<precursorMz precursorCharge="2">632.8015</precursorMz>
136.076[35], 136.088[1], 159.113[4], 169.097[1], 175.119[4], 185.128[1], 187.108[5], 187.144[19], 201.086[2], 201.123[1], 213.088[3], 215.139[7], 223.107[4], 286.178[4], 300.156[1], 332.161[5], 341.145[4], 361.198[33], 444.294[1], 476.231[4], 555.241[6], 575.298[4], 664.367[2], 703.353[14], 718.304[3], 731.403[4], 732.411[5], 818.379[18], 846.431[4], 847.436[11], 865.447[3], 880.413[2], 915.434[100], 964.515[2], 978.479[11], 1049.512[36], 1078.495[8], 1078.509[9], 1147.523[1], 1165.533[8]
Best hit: VSYPDQVDWR
Confidence: high
Modifications: none
Chemical formula: C57H81N15O18
Calculated monoisotopic mass: 1263.5884 Da
Bonds covered: 9 of 9
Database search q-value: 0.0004
Source protein: Cathepsin L-like (LOC113506377, A0A7E5WWZ6)
Species: Trichoplusia ni
Peptide ends: one end was not made by the enzyme
Residues whose order the peaks leave open: none
Ions assigned:
136.08	Y immonium
159.11	a(2)
169.10	b(2)-H2O
175.12	y(1)
187.11	b(2)
213.09	internal-PD
332.16	b(3)-H2O
341.15	internal-PDQ
361.20	y(2)
476.23	y(3)
555.24	internal-PDQVD
575.30	y(4)
703.35	y(5)
818.38	y(6)
915.43	y(7)
1078.50	y(8)
1147.52	y(9)-H2O
1165.53	y(9)

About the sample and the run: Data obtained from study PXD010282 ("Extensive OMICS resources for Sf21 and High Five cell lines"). The study covers Spodoptera frugiperda and Trichoplusia ni. Recorded for this sample: strain: High Five; material: cells; extract: tryptic peptides, high pH reversed-phase prefractionated; method: MaxQuant Andromeda peak list, HCD FTMS. Protein cleavage by trypsin. Charge deconvolution was applied to those fragments whose charge was readable.